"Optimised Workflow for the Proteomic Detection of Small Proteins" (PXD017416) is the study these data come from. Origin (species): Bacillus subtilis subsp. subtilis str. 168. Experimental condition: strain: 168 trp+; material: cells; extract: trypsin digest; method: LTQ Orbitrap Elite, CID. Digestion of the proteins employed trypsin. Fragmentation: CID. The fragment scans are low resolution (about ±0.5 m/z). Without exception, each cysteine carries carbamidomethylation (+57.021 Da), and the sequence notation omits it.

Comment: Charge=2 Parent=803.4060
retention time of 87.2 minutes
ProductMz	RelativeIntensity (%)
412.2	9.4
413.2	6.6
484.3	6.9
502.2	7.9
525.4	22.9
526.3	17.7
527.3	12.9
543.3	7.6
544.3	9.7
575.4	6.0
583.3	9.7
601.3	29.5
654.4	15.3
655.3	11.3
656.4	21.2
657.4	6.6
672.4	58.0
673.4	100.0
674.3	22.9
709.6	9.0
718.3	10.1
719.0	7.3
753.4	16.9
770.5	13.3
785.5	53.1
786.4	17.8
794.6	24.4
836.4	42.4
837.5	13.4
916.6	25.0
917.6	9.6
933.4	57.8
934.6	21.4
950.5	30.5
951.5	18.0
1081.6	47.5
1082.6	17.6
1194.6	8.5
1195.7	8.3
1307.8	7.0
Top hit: AVQLLMNYPADSAGR 99%
PTMs: none
Formula: C69H112N20O22S
Calculated monoisotopic mass: 1604.7981 Da
Explained intensity: 65%
From protein: Magnesium transporter MgtE (mgtE, O34442)
Protein positions: 124-138
Observed mass: 1604.797 Da
Fragment assignments: b4 412.2, b5 525.4, y12 2+ 654.4, b6 656.4, b6 isotope 657.4, y7 673.4, y7 isotope 674.3, y13-H2O 2+ 709.6, y13 2+ 718.3, b7-NH3 753.4, b7 770.5, parent-H2O 2+ 794.6, y8 836.4, y8 isotope 837.5, b8-NH3 916.6, b8-NH3 isotope 917.6, b8 or y9-NH3 933.4, y9 950.5, y9 isotope 951.5, y10 1081.6, y10 isotope 1082.6, y11 1194.6, y12 1307.8